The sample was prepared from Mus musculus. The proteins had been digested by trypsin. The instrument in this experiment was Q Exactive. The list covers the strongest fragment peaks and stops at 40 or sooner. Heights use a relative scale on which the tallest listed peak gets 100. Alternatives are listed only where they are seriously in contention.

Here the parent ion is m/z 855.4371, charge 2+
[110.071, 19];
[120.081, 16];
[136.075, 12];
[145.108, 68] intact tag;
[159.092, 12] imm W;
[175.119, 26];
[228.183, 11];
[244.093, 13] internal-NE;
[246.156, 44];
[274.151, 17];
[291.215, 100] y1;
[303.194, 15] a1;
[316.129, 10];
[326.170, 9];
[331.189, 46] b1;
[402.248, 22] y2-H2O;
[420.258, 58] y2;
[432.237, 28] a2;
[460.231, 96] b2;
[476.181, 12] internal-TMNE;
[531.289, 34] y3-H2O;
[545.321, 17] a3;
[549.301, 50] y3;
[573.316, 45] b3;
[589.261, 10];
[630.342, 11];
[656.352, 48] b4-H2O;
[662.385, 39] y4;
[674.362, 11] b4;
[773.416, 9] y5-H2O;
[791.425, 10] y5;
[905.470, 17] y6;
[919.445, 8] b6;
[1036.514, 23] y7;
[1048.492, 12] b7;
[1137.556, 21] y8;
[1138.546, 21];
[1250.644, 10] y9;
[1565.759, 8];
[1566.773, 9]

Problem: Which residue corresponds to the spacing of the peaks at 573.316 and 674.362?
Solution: The gap amounts to 101.046; the matching residue is threonine (T) at residue mass 101.048.

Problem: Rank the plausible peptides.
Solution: [iTRAQ4plex]-WEITMNEIEEK[iTRAQ4plex] (prob. 99%)

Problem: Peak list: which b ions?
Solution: b1, b2, b3, b4, b6 and b7.